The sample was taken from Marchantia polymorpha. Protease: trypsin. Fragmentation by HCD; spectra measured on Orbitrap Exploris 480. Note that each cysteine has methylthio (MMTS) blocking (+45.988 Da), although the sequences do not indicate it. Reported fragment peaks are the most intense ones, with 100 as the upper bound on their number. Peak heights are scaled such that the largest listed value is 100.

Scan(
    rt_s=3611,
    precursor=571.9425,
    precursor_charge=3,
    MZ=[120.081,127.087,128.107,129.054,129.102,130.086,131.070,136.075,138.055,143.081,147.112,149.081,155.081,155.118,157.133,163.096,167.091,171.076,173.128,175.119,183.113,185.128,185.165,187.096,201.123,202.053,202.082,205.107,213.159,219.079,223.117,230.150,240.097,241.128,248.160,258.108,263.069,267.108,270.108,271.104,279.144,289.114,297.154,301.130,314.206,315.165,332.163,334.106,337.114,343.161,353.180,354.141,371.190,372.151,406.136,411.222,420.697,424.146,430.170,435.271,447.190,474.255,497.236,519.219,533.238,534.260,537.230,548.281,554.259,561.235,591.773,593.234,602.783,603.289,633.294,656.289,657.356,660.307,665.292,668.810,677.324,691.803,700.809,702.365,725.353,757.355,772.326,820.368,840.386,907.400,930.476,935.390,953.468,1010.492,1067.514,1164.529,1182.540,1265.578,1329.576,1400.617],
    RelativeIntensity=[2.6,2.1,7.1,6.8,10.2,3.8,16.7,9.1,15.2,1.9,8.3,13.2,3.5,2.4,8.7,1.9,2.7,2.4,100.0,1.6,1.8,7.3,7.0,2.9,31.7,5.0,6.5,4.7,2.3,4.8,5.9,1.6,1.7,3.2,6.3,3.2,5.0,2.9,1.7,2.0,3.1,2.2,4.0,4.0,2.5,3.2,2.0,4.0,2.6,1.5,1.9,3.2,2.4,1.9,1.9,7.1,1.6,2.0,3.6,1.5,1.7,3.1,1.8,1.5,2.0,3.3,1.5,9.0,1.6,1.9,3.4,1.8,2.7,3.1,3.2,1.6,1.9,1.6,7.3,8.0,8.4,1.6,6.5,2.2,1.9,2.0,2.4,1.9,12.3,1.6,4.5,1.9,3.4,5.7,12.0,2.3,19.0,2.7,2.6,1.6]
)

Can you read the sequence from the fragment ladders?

The 3+ precursor ion, m/z 571.9425, has neutral mass 1712.806 Da.

y ladder, read from the C-terminal end, beginning with water plus a proton (19.018):
y1 147.112: +128.094 = K
y2 248.160: +101.048 = T
y3 411.222: +163.062 = Y
y4 548.281: +137.059 = H
y5 677.324: +129.043 = E
y6 840.386: +163.062 = Y
y7 953.468: +113.082 = L/I
y8 1010.492: +57.024 = G
y9 1067.514: +57.022 = G
y10 1182.540: +115.026 = D
y11 1329.576: +147.036 = M(+15.99)
y12 1400.617: +71.041 = A
How far from the last y ion to MH+? 313.20 = a gap of unknown composition

With a proton (1.007) as the starting point, the b ladder from the N-terminus reads:
b2 201.123: +200.116 = possibly L/I + S, or T + V (order not shown)
b3 314.206: +113.083 = L/I

Result: [200.116]LAM(ox)DGGLYEHYTK, incomplete where a mass is shown. L = Leu or Ile.

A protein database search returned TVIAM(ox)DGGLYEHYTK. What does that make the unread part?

The gap of 200.116 is TV, calculated 200.116.
The peptide's calculated mass is 1712.808 Da.

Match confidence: 99%
What each peak is:
y1-H2O: 129.10
y1-NH3: 130.09
Imm-Y: 136.08
y1: 147.11
internal IA-CO: 157.13
a2: 173.13
b2-H2O: 183.11
internal IA: 185.13
internal VI-CO: 185.17
b2: 201.12
internal VI: 213.16
internal AM(ox): 219.08
y2-H2O: 230.15
y2: 248.16
internal M(ox)D: 263.07
internal EH: 267.11
internal HY: 301.13
b3: 314.21
internal IAM(ox): 332.16
internal AM(ox)D: 334.11
internal DGGL: 343.16
y3: 411.22
y6++: 420.70
internal YEH: 430.17
internal IAM(ox)D: 447.19
y8-NH3++: 497.24
y9++: 534.26
y4: 548.28
y10++: 591.77
internal YEHY: 593.23
y11-CH4SO++: 633.29
y11-H2O++: 656.29
y11++: 665.29
y12-CH4SO++: 668.81
y5: 677.32
y12-H2O++: 691.80
y12++: 700.81
y13-CH4SO++: 725.35
y13++: 757.36
y6: 840.39
y7: 953.47
y8: 1010.49
y9: 1067.51
y10-H2O: 1164.53
y10: 1182.54
y11-CH4SO: 1265.58
y11: 1329.58
y12: 1400.62